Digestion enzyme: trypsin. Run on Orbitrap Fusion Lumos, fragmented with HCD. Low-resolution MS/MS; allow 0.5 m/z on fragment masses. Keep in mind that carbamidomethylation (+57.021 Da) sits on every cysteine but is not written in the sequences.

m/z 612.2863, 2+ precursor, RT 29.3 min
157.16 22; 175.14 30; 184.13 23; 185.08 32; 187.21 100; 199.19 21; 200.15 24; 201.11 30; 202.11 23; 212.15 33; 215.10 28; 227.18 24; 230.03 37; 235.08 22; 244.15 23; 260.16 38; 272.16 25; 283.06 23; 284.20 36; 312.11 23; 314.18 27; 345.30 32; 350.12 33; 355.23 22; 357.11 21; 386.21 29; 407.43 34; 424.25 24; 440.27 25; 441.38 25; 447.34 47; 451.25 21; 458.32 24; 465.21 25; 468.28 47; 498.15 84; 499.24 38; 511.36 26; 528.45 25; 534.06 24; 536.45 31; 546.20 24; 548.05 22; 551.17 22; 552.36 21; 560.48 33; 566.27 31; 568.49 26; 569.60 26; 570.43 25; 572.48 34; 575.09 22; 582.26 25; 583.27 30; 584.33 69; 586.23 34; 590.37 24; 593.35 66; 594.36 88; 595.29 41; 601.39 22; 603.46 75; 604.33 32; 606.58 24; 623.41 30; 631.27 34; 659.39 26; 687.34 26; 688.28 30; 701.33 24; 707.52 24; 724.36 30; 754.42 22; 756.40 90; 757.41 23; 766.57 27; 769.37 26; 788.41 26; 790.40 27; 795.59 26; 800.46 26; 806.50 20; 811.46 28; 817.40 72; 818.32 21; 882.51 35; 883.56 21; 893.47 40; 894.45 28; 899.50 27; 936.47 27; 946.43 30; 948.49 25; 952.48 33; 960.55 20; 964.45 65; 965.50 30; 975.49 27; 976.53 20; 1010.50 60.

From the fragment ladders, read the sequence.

Neutral precursor mass: 1222.558 Da, from m/z 612.2863 at charge 2+.

y series, C-terminal end first, starting from the mass of water plus a proton (19.018):
y2 260.16: +241.14 = a gap, perhaps K/Q + L/I
y3 407.43: +147.27 = F
y4 536.45: +129.02 = E
y5 593.35: +56.90 = G
y6 756.40: +163.05 = Y
y7 893.47: +137.07 = H
From the last y ion up to MH+: 330.10 = residues not identified by this step

b-ion ladder, read starting at the N-terminus, from a single proton (1.007):
b2 230.03: +229.02 = a gap, perhaps D + N, or K/Q + T
b4 468.28: +238.25 = a gap, perhaps H + T
b5 631.27: +162.99 = Y
b6 688.28: +57.01 = G
b7 817.40: +129.12 = E
b8 964.45: +147.05 = F
Gap between the last b ion and the whole peptide (MH+, less water): 241.10 = a gap, perhaps K/Q + L/I

Between the cleavages of b 230.03 and y 893.47, by the precursor mass: 101.07 = T

Result: {229.02}THYGEF{241.14}, incomplete where a mass is shown.

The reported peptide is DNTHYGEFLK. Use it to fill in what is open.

229.02: DN, 229.070 by calculation
241.14: LK, 241.179 by calculation
Total: 1222.562 Da calculated, 1222.558 Da from the precursor.

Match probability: 0.99
Labelled peaks: b2-H2O (212.15), b2 (230.03), y2 (260.16), b3-NH3 (314.18), y3 (407.43), a4 (440.27), y7++ (447.34), b4-NH3 (451.25), b4 (468.28), y4 (536.45), y5 (593.35), precursor-H2O++ (603.46), b5 (631.27), b6 (688.28), y6 (756.40), y6 M+1 (757.41), b7 (817.40), b7 M+1 (818.32), y7 (893.47), y7 M+1 (894.45), b8 (964.45), b8 M+1 (965.50)